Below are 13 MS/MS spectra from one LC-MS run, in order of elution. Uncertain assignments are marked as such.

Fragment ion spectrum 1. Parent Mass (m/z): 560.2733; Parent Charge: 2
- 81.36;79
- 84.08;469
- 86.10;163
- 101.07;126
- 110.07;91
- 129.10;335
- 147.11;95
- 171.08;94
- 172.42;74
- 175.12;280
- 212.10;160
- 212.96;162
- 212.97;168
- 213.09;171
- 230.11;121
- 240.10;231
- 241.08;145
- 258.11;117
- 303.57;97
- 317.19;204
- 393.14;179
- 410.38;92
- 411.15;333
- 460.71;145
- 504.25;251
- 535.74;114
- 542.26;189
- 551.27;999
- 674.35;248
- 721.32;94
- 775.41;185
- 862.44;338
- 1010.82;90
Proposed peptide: QESTLGGGTNR, probability 99%
Modifications: none
Elemental formula: C43H74N16O19
Cleavages seen: 5 of 10
Order not shown by the fragments: Q1-E2, L5-G6, G7-N10
Identified fragments: 86.10 (imm(L/I)); 101.07 (a1); 175.12 (y1); 230.11 (a2); 240.10 (b2-H2O); 241.08 (b2-NH3); 258.11 (b2); 504.25 (y5); 551.27 (parent-H2O(2+)); 674.35 (y7); 775.41 (y8); 862.44 (y9)

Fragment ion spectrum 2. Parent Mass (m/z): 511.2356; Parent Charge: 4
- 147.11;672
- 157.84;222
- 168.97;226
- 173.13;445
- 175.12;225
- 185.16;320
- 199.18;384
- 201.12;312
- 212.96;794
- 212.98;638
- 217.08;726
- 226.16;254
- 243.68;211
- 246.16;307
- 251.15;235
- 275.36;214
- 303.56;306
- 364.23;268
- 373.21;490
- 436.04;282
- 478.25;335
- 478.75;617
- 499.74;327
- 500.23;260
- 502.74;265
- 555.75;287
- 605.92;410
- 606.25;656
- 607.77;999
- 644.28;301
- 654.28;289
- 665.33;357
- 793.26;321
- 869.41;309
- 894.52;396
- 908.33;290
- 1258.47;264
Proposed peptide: IIHEDGYSEEEC[+71.0371]KQYK, probability 90%
Modifications: propionamide on C12
Elemental formula: C88H132N22O32S
Cleavages seen: 7 of 15
Order not shown by the fragments: E4-G6, S8-E9, E11-Y15
Identified fragments: 147.11 (y1); 199.18 (a2); 364.23 (b3); 499.74 (y7(2+)); 555.75 (y8-NH3(2+)); 605.92 (y14(3+)); 607.77 (y9(2+)); 665.33 (b6); 869.41 (y6)

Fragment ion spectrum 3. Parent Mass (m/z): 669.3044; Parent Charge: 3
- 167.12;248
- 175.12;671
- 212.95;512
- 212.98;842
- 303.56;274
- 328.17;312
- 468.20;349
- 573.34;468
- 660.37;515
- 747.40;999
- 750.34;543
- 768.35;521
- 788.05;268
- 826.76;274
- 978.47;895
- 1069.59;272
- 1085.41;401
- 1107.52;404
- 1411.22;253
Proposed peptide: AMHQAQTMEGC[+71.0371]SSPMVVK, probability 90%
Modifications: propionamide on C11
Elemental formula: C81H136N24O27S4
Cleavages seen: 7 of 17
Order not shown by the fragments: A1-Q4, A5-T7, G10-C11, P14-K18
Identified fragments: 328.17 (int(PMV)); 468.20 (b4); 573.34 (y5); 660.37 (y6); 747.40 (y7); 750.34 (b7-H2O); 768.35 (b7); 978.47 (y9); 1107.52 (y10)

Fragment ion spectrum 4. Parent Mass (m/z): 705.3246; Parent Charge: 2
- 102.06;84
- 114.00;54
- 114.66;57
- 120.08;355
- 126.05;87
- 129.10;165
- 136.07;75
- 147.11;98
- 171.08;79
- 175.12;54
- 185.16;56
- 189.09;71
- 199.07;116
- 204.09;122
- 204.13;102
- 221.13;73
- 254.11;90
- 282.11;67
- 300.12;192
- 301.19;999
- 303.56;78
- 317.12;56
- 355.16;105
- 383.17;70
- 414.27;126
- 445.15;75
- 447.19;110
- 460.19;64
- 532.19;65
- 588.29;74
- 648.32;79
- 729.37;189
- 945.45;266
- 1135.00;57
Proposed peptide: ESTFSEAEDIPGK, probability 99%
Modifications: none
Elemental formula: C60H92N14O25
Cleavages seen: 6 of 12
Order not shown by the fragments: E1-F4, S5-E6, A7-D9
Identified fragments: 102.06 (a1); 120.08 (imm(F)); 129.10 (y1-H2O); 147.11 (y1); 189.09 (a2); 199.07 (b2-H2O); 204.13 (y2); 300.12 (b3-H2O); 301.19 (y3); 414.27 (y4); 445.15 (int(EAED)); 447.19 (b4-H2O); 729.37 (y7); 945.45 (y9)

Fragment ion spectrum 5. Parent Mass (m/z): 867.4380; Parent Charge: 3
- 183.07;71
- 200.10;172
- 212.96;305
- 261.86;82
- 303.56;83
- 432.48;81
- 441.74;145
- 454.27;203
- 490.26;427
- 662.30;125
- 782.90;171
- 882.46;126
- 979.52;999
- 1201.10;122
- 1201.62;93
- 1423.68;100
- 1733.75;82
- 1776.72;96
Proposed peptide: AQPSPVQHQFSM[+15.9949]PAVPPPEEVVGR, probability 60%
Identified fragments: 183.07 (b2-NH3); 200.10 (b2); 441.74 (y8(2+)); 490.26 (y9(2+)); 882.46 (y8); 979.52 (y9); 1201.10 (y22(2+))

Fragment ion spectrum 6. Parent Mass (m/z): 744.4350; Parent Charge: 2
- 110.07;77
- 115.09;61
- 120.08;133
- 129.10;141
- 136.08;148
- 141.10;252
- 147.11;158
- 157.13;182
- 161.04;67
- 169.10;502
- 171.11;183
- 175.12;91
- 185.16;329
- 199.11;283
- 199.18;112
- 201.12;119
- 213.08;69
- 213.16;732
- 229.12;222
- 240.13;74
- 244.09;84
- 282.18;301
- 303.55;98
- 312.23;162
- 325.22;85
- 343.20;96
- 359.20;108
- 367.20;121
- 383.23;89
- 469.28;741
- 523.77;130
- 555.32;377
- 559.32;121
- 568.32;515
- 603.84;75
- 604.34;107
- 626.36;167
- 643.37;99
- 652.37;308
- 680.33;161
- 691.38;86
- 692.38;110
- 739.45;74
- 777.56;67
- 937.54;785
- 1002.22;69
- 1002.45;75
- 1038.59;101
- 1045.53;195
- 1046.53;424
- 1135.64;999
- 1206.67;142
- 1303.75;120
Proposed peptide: ALPAPTPTLAPVPSR, probability 99%
Modifications: none
Elemental formula: C68H114N18O19
Cleavages seen: 10 of 14
Order not shown by the fragments: A1-L2, P7-T8, P11-V12, P13-S14
Identified fragments: 141.10 (int(PA-CO)); 157.13 (a2); 169.10 (int(PA)); 171.11 (int(PT-CO)); 175.12 (y1); 199.11 (int(PT)); 282.18 (b3); 359.20 (y3); 367.20 (int(PAPT)); 383.23 (int(PTLA)); 469.28 (y9(2+)); 555.32 (y5); 559.32 (y11-H2O(2+)); 568.32 (y11(2+)); 603.84 (y12(2+)); 604.34 (y12(2+) 13C); 626.36 (y6); 643.37 (y13-H2O(2+)); 652.37 (y13(2+)); 739.45 (y7); 937.54 (y9); 1038.59 (y10); 1135.64 (y11); 1206.67 (y12); 1303.75 (y13)

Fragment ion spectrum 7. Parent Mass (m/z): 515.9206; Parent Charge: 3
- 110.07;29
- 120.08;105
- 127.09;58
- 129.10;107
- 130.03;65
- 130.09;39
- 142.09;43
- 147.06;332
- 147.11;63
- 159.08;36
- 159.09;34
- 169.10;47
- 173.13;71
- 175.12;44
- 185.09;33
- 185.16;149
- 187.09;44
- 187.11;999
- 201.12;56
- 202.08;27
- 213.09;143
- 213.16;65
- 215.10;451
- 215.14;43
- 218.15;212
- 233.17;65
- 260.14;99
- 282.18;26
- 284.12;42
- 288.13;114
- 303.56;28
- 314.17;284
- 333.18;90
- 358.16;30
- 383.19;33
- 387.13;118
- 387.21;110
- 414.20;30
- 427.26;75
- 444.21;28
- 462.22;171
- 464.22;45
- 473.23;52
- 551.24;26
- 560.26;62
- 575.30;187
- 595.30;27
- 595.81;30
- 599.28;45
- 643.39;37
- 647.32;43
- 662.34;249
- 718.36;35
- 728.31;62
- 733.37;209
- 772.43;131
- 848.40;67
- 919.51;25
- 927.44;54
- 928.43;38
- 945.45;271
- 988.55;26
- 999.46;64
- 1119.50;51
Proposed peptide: DVVIC[+71.0371]PDASLEDAK, probability 99%
Modifications: propionamide on C5
Elemental formula: C65H108N16O25S
Cleavages seen: 12 of 13
Order not shown by the fragments: D1-V2
Identified fragments: 129.10 (y1-H2O); 130.09 (y1-NH3); 147.11 (y1); 159.08 (int(AS)); 185.09 (int(PD-CO)); 185.16 (int(VI-CO)); 187.11 (a2); 201.12 (y2-NH3); 213.09 (int(PD)); 213.16 (int(VI)); 215.10 (b2); 218.15 (y2); 284.12 (int(PDA)); 314.17 (b3); 333.18 (y3); 358.16 (int(LED)); 387.13 (int(C[+71.0371]PD)); 387.21 (int(VIC[+71.0371])); 427.26 (b4); 444.21 (y4-H2O); 462.22 (y4); 464.22 (y9-H2O(2+)); 473.23 (y9(2+)); 551.24 (y10-H2O(2+)); 560.26 (y10(2+)); 575.30 (y5); 662.34 (y6); 733.37 (y7); 848.40 (y8); 927.44 (y9-H2O); 928.43 (y9-NH3); 945.45 (y9); 1119.50 (y10)

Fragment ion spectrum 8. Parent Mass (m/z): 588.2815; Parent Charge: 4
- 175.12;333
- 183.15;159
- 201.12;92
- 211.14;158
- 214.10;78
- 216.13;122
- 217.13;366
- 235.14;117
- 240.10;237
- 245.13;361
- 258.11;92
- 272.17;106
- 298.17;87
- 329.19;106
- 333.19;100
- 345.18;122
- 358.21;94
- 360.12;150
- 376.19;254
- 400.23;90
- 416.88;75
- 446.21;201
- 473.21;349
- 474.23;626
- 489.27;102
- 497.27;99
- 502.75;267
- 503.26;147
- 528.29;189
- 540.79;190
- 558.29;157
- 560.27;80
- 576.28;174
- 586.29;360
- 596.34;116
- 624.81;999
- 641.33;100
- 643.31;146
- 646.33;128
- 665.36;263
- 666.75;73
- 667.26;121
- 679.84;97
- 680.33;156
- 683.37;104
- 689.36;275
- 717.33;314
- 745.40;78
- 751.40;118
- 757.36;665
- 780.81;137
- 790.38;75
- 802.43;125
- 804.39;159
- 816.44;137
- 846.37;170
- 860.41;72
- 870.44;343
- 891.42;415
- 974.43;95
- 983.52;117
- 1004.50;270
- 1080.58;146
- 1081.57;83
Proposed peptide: IPM[+15.9949]DIMEQQPFLSDSKPSDR, probability 98%
Modifications: oxidation on M3
Elemental formula: C100H160N26O35S2
Cleavages seen: 14 of 19
Order not shown by the fragments: I1-P2, M3-D4, S15-K16, P17-D19
Identified fragments: 175.12 (y1); 183.15 (a2); 201.12 (int(LS)); 211.14 (b2); 216.13 (int(SK)); 217.13 (int(PF-CO)); 240.10 (int(EQ-H2O)); 245.13 (int(PF)); 258.11 (int(EQ)); 345.18 (y6(2+)); 358.21 (int(PFL)); 360.12 (int(PM[+15.9949]D)); 416.88 (y11(3+)); 446.21 (y8(2+)); 473.21 (b4); 474.23 (y4); 502.75 (y9(2+)); 558.29 (a5); 560.27 (int(PFLSD)); 576.28 (y10(2+)); 586.29 (b5); 624.81 (y11(2+)); 679.84 (y12-H2O(2+)); 680.33 (y12-NH3(2+)); 689.36 (y6); 717.33 (b6); 804.39 (y7); 846.37 (b7); 891.42 (y8); 974.43 (b8); 1004.50 (y9)

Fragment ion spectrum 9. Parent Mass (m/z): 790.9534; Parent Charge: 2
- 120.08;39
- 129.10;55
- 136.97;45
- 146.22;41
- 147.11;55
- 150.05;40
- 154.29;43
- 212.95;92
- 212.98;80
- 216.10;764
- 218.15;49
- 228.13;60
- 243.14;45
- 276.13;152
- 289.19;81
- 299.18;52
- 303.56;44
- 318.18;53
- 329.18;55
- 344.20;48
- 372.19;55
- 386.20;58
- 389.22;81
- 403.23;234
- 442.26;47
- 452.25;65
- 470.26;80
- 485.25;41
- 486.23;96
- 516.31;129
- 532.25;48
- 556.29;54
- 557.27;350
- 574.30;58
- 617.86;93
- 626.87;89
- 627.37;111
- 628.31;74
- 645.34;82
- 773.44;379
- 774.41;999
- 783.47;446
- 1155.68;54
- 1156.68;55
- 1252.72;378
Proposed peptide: SQIPGTTLPGVLVGNK, probability 85%
Modifications: none
Elemental formula: C70H121N19O22
Cleavages seen: 6 of 15
Order not shown by the fragments: S1-Q2, G5-L8, P9-V13, G14-N15
Identified fragments: 129.10 (y1-H2O); 147.11 (y1); 216.10 (b2); 318.18 (y3); 329.18 (b3); 470.26 (int(PGTTL)); 617.86 (y13-H2O(2+)); 626.87 (y13(2+)); 627.37 (y13(2+) 13C); 783.47 (y8); 1155.68 (y12); 1156.68 (y12 13C); 1252.72 (y13)

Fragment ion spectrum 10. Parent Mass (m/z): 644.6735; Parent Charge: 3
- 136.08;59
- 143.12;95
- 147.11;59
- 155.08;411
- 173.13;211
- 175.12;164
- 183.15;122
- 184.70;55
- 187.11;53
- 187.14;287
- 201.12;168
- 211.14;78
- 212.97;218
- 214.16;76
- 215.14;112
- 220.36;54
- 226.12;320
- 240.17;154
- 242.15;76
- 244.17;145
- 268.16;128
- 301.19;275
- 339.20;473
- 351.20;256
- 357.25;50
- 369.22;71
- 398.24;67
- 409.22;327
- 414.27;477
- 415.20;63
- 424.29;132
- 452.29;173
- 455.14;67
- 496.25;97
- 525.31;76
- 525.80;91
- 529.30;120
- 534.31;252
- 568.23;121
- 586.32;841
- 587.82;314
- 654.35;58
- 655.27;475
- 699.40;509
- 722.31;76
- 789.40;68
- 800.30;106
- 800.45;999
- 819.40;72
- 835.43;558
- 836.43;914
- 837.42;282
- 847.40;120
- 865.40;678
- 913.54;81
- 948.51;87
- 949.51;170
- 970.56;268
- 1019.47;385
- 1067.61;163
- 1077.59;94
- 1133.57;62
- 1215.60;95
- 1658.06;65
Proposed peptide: SLDDHSPLPGITIGDIGPK, probability 99%
Modifications: none
Elemental formula: C85H138N22O29
Cleavages seen: 14 of 18
Order not shown by the fragments: S1-L2, D3-H5, P7-L8
Identified fragments: 147.11 (y1); 155.08 (int(PG)); 173.13 (a2); 183.15 (int(PL-CO)); 187.14 (int(IT-CO)); 201.12 (b2); 211.14 (int(PL)); 215.14 (int(IT)); 244.17 (y2); 268.16 (int(LPG)); 301.19 (y3); 369.22 (int(PGIT)); 414.27 (y4); 525.80 (y11-NH3(2+)); 529.30 (y5); 534.31 (y11(2+)); 568.23 (b5); 586.32 (y6); 655.27 (b6); 699.40 (y7); 800.45 (y8); 865.40 (b8); 913.54 (y9); 970.56 (y10); 1019.47 (b10); 1067.61 (y11); 1215.60 (b12-H2O)

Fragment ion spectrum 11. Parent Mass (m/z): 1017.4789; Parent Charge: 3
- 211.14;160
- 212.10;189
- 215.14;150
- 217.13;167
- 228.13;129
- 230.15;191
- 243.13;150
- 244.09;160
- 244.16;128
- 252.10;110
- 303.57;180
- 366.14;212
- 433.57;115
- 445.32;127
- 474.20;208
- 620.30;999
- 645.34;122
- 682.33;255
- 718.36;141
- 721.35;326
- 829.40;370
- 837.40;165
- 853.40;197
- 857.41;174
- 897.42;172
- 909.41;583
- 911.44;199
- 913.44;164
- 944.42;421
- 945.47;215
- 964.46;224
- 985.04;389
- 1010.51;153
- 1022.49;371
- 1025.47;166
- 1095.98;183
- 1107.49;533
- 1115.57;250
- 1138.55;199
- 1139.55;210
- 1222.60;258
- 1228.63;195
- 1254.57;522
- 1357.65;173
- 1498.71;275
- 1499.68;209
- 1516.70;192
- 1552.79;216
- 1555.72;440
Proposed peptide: TKPPVQEMVDELQGPFFYDFSYWAR, probability 90%
Modifications: none
Elemental formula: C144H200N32O40S
Cleavages seen: 8 of 24
Order not shown by the fragments: T1-K2, P3-Q13, P15-F16, S21-R25
Identified fragments: 230.15 (b2); 682.33 (y5); 829.40 (y6); 944.42 (y7); 1107.49 (y8); 1254.57 (y9); 1498.71 (y11); 1552.79 (b14); 1555.72 (y12)

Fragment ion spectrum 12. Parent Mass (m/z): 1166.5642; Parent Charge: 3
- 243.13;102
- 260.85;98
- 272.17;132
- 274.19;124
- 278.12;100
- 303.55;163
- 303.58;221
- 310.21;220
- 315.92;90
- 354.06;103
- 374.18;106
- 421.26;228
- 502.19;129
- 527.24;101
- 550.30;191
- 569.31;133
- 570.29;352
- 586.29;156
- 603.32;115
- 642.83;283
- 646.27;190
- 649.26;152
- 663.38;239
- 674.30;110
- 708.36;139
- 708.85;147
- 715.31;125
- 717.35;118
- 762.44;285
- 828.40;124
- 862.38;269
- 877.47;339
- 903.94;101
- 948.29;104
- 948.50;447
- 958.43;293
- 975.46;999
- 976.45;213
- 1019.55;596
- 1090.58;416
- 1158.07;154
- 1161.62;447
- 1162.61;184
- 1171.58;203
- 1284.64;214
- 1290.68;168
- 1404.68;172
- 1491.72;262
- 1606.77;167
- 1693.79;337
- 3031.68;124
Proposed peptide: FPDM[+15.9949]AANVIPVLMEFLSDSNEAAAADVLEFVR, probability 90%
Modifications: oxidation on M4
Elemental formula: C156H241N37O50S2
Cleavages seen: 19 of 31
Order not shown by the fragments: F1-A6, N7-V8, P10-V11, L12-F15, S19-N20, V31-R32
Identified fragments: 274.19 (y2); 310.21 (int(VIP)); 374.18 (int(LME)); 421.26 (y3); 550.30 (y4); 570.29 (int(PVLME)); 649.26 (b6); 663.38 (y5); 762.44 (y6); 862.38 (b8); 877.47 (y7); 903.94 (y17(2+)); 948.50 (y8); 958.43 (b9-NH3); 975.46 (b9); 1019.55 (y9); 1090.58 (y10); 1161.62 (y11); 1171.58 (b11); 1290.68 (y12); 1491.72 (y14); 1606.77 (y15); 1693.79 (y16)

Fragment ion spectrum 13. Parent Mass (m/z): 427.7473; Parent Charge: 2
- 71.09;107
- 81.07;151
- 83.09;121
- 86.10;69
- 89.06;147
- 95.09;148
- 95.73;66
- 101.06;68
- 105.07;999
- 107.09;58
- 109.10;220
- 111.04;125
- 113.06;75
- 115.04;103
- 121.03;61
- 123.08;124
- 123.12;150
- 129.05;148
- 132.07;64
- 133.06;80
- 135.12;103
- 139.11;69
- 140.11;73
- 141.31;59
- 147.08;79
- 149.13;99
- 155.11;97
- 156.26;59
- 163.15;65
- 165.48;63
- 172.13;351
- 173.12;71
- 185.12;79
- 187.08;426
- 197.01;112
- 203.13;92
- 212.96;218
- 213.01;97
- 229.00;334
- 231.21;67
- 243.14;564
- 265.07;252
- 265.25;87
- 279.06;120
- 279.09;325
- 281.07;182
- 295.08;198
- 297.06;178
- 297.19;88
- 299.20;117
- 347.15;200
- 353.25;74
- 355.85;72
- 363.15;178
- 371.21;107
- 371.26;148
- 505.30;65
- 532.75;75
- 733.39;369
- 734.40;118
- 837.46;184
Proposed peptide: EIHTARK, probability 50%
Identified fragments: 86.10 (imm(L/I)); 243.14 (b2)

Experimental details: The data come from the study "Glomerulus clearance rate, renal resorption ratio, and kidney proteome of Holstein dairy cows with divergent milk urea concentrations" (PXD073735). Organism: Bos taurus. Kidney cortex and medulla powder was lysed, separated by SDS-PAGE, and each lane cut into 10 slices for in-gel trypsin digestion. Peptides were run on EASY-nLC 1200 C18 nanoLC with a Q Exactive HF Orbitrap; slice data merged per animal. Sample conditions: strain: German Holstein; material: kidney cortex and medulla; medium: total mixed ration, 15% crude protein. Proteolysis was carried out with trypsin. Source instrument: Q Exactive HF.